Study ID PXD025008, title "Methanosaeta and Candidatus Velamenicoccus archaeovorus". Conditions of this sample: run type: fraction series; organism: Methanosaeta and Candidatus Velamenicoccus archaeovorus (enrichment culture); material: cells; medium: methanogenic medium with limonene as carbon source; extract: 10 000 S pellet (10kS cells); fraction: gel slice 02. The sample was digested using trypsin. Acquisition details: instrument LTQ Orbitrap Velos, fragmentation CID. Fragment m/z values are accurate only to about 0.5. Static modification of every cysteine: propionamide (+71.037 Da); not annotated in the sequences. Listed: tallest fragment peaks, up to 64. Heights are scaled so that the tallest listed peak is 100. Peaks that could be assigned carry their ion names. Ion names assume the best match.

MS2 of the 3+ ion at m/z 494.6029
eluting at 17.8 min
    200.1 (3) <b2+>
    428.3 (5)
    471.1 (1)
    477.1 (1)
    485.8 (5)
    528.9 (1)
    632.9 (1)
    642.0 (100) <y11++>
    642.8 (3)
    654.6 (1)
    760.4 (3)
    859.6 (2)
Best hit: AKPEGEIEKPIDR
Chance of being right: 90%
Also possible: n/a
Mods: none; Calculated monoisotopic mass: 1480.7886 Da; Mass error: -1.1 ppm; Explained intensity: 81%; Cleavages seen: 1 of 12; Observed mass: 1480.787 Da